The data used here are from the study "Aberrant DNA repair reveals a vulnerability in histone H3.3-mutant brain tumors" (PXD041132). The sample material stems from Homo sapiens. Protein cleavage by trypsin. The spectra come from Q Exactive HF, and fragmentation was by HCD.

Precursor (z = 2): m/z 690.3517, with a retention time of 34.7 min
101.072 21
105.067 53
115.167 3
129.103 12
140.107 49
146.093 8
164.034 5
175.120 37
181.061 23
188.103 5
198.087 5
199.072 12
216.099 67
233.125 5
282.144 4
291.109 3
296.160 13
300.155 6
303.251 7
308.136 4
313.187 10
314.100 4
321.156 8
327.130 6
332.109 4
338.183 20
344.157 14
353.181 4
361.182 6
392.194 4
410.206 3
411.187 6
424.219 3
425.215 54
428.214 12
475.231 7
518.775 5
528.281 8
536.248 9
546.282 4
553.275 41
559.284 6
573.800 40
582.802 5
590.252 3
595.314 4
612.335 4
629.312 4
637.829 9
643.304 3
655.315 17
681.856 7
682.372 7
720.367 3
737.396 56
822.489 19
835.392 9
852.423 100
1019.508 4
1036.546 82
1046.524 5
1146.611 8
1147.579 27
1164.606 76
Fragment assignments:
m/z 175.120: y1+ +R
m/z 338.183: y2+ +Y
m/z 425.215: y3+ +S
m/z 553.275: y4+ +Q
m/z 737.396: y5+ +K(+56.03)
m/z 852.423: y6+ +D
m/z 1036.546: y7+ +K(+56.03)
m/z 518.775: y7++
m/z 1164.606: y8+ +Q
m/z 582.802: y8++
m/z 216.099: b2+ +SQ
m/z 344.157: b3+ +Q
m/z 528.281: b4+ +K(+56.03)
m/z 643.304: b5+ +D
m/z 321.156: y2-NH3+
m/z 536.248: y4-NH3+
m/z 720.367: y5-NH3+
m/z 835.392: y6-NH3+
m/z 1147.579: y8-NH3+
m/z 573.800: y8-H2O++
m/z 637.829: y9-H2O++
m/z 198.087: b2-H2O+
m/z 199.072: b2-NH3+
m/z 327.130: b3-NH3+
m/z 188.103: a2+
m/z 300.155: internal K(+56.03)D
m/z 313.187: internal QK(+56.03)
m/z 428.214: internal QK(+56.03)D
m/z 612.335: internal QK(+56.03)DK(+56.03)
m/z 101.072: Q immonium
Proposed peptide: SQQK(+56.03)DK(+56.03)QSYR
Confidence in the match: probable, 90%
Modifications: propionylation on K4 and propionylation on K6; Matched intensity: 71%; Bonds covered: 8 of 9; Protein: Bifunctional phosphoribosylaminoimidazole carboxylase/phosphoribosylaminoimidazole succinocarboxamide synthetase (PAICS, P22234); Organism: Homo sapiens; Order not shown by the fragments: S1-Q2